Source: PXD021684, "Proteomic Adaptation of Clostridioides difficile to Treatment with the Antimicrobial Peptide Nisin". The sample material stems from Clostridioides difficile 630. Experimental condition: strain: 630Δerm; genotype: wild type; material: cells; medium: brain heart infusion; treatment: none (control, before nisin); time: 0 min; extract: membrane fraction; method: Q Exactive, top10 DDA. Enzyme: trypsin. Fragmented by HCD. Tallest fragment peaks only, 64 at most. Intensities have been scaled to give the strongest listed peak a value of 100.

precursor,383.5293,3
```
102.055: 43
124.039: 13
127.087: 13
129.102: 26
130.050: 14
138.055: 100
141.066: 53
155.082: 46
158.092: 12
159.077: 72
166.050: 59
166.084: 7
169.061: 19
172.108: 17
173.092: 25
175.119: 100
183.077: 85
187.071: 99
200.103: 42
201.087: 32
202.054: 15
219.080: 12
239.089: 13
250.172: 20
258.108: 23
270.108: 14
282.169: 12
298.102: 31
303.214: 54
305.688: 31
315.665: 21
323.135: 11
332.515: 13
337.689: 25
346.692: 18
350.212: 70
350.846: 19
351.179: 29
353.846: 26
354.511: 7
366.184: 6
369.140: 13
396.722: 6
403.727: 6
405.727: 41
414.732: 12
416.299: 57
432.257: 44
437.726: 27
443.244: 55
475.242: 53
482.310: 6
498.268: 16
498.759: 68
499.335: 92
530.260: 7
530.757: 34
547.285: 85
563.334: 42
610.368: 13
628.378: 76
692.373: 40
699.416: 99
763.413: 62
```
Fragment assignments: 175.12 y1+, 303.21 y2+, 416.30 y3+, 563.33 y4+, 282.17 y4++, 692.37 y5+, 346.69 y5++, 763.41 y6+, 475.24 y8++, 200.10 b2+, 158.09 y1-NH3+, 499.34 y4-CH4SO+, 250.17 y4-CH4SO++, 628.38 y5-CH4SO+, 337.69 y5-H2O++, 699.42 y6-CH4SO+, 437.73 y7-H2O++, 443.24 y8-CH4SO++, 530.76 y9-NH3++, 183.08 b2-NH3+, 369.14 b4-NH3+, 172.11 a2+, 258.11 int. GEA, 102.06 immonium E
What it could be:
- AQGEAEM(ox)IKR, probability 99%
Modified residues: oxidation on M7
Calculated mass: 1147.5656 Da
Error: +0.4 ppm
Share of listed intensity explained: 48%
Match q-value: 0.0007
Taxon: Clostridioides difficile
Precursor neutral mass: 1147.566 Da